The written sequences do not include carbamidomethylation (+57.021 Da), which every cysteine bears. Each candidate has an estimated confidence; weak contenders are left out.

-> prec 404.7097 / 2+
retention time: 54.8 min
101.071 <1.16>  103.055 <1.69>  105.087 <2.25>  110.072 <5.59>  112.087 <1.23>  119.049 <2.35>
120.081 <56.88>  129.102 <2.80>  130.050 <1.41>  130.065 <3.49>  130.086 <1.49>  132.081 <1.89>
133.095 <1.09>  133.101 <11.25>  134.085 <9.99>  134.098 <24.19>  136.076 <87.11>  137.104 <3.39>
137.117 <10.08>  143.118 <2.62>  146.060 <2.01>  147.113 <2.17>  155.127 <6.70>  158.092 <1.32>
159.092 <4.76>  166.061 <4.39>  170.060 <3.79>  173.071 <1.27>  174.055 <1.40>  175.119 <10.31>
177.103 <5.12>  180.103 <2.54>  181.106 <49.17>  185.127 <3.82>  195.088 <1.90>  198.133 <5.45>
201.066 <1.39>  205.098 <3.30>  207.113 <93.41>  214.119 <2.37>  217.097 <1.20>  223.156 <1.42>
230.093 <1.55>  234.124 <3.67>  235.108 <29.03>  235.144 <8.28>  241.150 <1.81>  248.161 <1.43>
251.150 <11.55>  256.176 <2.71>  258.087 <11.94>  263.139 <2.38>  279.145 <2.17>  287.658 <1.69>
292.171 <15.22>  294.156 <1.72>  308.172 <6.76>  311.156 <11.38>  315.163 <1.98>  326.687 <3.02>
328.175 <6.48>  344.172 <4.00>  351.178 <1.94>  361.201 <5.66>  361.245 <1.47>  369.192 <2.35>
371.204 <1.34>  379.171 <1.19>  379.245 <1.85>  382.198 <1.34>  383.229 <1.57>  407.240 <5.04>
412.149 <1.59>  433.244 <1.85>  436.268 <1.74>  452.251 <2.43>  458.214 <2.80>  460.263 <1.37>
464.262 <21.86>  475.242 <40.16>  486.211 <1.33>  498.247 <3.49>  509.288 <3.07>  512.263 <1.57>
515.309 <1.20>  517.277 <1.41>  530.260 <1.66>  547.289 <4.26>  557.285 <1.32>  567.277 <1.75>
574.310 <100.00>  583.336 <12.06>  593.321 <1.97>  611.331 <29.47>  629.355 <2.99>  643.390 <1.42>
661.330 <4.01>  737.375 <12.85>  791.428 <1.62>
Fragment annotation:
y1 175.119
y2 361.201
y3 475.242
y4 574.310
y4^2 287.658
y5 737.375
y5^2 369.192
b2 235.108
y1-NH3 158.092
y2-NH3 344.172
y3-NH3 458.214
y4-NH3 557.285
y4-NH3^2 279.145
b2-H2O 217.097
a2 207.113
VN internal 214.119
YV-CO internal 235.144
YV internal 263.139
imm(R-NH3) 112.087
imm(Y) 136.076
imm(W) 159.092
Match: AYVNWR [98%]
Modified residues: none; Molecular formula: C38H53N11O9; Calculated mass: 807.4028 Da; Explained intensity: 48%; Source protein: BLOC-2 complex member HPS3 (HPS3, Q969F9); Protein positions: 90-95; Organism: Homo sapiens; Neutral mass: 807.405 Da; Order not fixed by the main ion series: none

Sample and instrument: The material is from Homo sapiens. Sample conditions: material: cells; strain: 143B.TK- and its rho0 derivative (mixed); method: SILAC labelling, Q Exactive; silac mix: rho0 cells versus parental 143B.TK- cells. Digested with trypsin. The data were collected using HCD fragmentation.